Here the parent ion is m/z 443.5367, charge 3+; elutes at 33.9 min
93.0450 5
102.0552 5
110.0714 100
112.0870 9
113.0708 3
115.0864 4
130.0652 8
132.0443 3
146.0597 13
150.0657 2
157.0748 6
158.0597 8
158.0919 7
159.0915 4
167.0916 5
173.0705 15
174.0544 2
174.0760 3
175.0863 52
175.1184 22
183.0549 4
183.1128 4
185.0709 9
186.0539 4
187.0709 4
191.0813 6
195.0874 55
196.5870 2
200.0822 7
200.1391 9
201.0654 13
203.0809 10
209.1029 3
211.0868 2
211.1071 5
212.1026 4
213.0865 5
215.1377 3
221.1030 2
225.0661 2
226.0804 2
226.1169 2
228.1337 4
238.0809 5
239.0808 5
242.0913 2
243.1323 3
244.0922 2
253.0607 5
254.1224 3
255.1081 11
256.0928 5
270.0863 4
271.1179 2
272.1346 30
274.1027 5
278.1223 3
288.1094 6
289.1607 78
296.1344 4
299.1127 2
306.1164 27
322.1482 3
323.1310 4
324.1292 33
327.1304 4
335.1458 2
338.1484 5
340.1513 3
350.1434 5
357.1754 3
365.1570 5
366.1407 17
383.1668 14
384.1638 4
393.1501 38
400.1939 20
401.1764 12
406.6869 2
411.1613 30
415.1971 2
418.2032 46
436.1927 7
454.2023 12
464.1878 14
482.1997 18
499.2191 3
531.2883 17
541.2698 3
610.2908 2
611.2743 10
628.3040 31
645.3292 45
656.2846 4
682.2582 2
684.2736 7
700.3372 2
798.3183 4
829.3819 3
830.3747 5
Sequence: HGESAW[Oxidation]NLENR
Certainty: fairly high
Other contenders: n/a
Modifications: oxidation on W6
Chemical formula: C55H81N19O20
Error: -1.7 ppm
Protein match: Phosphoglycerate mutase 1 (PGAM1, P18669)
Residues: 11-21
Organism: Homo sapiens
Neutral mass: 1327.588 Da
Residues the ladder does not order: H1-G2
Assignments: E immonium (102.0552), H immonium (110.0714), R-NH3 immonium (112.0870), y(1)-NH3 (158.0919), W immonium (159.0915), a(2) (167.0916), y(1) (175.1184), int GE (187.0709), b(2) (195.0874), int NL-CO (200.1391), int LE-CO (215.1377), int EN-H2O (226.0804), int NL (228.1337), int LE (243.1323), int EN (244.0922), int GES-H2O (256.0928), y(2)-NH3 (272.1346), int GES (274.1027), y(2) (289.1607), a(3) (296.1344), b(3)-H2O (306.1164), b(3) (324.1292), int NLE (357.1754), a(4) (383.1668), b(4)-H2O (393.1501), y(3)-H2O (400.1939), y(3)-NH3 (401.1764), b(4) (411.1613), y(6)-H2O²⁺ (415.1971), y(3) (418.2032), a(5) (454.2023), b(5)-H2O (464.1878), b(5) (482.1997), y(4) (531.2883), y(5)-NH3 (628.3040), y(5) (645.3292), b(6) (684.2736), b(7) (798.3183), y(6)-NH3 (830.3747)

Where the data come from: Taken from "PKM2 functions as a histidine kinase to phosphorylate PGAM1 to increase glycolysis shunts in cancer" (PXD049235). The sample is from Homo sapiens. Peptides were produced with trypsin as the protease. The instrument was Q Exactive HF, and the fragmentation method was HCD.